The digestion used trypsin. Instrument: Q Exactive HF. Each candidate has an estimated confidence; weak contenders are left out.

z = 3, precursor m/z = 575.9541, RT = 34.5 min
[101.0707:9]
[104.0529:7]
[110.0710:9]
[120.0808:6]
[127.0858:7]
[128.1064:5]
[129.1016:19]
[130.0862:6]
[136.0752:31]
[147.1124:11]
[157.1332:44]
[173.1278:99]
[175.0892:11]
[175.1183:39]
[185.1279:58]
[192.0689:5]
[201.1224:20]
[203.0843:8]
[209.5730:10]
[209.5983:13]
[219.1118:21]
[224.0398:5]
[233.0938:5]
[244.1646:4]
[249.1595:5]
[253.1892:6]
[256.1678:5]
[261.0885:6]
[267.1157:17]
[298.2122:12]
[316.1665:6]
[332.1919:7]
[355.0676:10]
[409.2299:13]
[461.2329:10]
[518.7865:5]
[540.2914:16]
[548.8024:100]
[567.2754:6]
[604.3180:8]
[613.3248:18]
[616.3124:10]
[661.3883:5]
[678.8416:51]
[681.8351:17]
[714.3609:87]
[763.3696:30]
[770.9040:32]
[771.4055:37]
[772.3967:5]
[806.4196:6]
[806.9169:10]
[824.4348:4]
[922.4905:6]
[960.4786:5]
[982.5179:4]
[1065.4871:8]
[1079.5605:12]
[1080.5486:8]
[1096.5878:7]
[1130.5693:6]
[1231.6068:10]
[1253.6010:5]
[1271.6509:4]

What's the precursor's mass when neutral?
A neutral mass of 1724.840 Da follows from (m/z − 1.00728) × 3.

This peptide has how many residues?
Number of residues: 15.

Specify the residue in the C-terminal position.
Lysine, i.e. K.

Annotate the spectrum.
173.13 [a2], 136.08 [immonium Y], 763.37 [y13(2+)], 201.12 [b2], 129.10 [y1-18], 681.84 [y12(2+)], 147.11 [y1], 1231.61 [y11], 616.31 [y11(2+)], 461.23 [y4], 101.07 [immonium Q], 104.05 [immonium M], 332.19 [y3], 567.28 [b10-17(2+)], 1130.57 [y10], 130.09 [y1-17], 960.48 [y8]

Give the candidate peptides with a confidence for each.
1) TVYMTGLIRDDEGQK, firm, 99%

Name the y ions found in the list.
y1, y3, y4, y8, y10, y11, y12 and y13.

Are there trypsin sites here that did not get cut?
Count: 1. Location: after R9.